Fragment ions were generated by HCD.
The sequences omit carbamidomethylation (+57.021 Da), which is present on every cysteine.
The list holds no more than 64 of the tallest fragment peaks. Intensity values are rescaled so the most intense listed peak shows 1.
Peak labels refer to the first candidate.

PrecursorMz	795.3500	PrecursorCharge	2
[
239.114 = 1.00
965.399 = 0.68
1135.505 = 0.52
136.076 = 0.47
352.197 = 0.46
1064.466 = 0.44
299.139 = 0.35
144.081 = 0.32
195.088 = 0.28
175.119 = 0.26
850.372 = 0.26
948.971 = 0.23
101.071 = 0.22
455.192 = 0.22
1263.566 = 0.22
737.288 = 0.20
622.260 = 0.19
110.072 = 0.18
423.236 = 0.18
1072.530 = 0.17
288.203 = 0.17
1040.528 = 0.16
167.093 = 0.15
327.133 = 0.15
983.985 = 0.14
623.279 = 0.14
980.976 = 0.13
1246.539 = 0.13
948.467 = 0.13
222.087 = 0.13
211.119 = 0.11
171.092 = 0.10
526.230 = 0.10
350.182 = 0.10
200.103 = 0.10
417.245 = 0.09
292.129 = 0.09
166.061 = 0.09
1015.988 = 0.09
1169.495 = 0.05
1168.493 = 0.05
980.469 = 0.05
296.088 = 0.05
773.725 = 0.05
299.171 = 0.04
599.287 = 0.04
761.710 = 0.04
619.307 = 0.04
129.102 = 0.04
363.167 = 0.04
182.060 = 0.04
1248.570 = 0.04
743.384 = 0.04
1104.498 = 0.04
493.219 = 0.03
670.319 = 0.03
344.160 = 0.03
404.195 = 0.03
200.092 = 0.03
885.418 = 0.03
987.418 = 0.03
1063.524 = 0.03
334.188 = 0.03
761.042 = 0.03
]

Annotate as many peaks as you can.
ion	m/z
imm(Q)	101.071
imm(Y)	136.076
y1	175.119
int QA	200.103
int YQ	292.129
a2	299.139
int QAV	299.171
b2	327.133
int YQA	363.167
b3	455.192
y4	493.219
b4	526.230
y5	622.260
y11-H2O^2	623.279
y6	737.288
y7	850.372
y8	965.399
y9	1064.466
y10	1135.505
y11-NH3	1246.539
y11	1263.566

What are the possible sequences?
YYQAVDLDECASR (confident)

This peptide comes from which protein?
Complement C1r subcomponent (C1R, P00736), residues 137 to 149.

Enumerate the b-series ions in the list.
b2, b3 and b4.

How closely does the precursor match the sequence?
Theoretical m/z = 795.3487, thus error = +1.7 ppm.

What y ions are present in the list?
y1, y4, y5, y6, y7, y8, y9, y10 and y11.